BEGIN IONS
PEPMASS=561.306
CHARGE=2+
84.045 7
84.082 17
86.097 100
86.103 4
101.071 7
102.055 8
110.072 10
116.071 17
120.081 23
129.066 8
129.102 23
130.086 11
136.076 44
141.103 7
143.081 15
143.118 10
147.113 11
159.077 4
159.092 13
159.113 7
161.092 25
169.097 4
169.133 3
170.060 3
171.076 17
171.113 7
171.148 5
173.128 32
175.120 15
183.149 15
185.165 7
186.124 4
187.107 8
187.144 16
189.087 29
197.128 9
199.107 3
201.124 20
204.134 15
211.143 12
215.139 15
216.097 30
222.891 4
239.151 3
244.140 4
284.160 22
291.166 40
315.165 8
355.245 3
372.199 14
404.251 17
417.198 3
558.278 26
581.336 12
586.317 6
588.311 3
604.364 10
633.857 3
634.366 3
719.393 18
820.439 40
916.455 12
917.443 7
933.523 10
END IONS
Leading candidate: unidentified

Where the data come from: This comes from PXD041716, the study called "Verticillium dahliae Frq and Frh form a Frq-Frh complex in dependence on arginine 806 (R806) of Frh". The sample material stems from Verticillium dahliae JR2. Experimental condition: strain: JR2; material: mycelium; medium: simulated xylem medium; time: 2 days; extract: GFP pull-down eluate. Proteolysis was carried out with trypsin. Measured on Q Exactive HF. These are deconvoluted peaks, so an ion of higher charge, the precursor included, can appear at its 1+ m/z.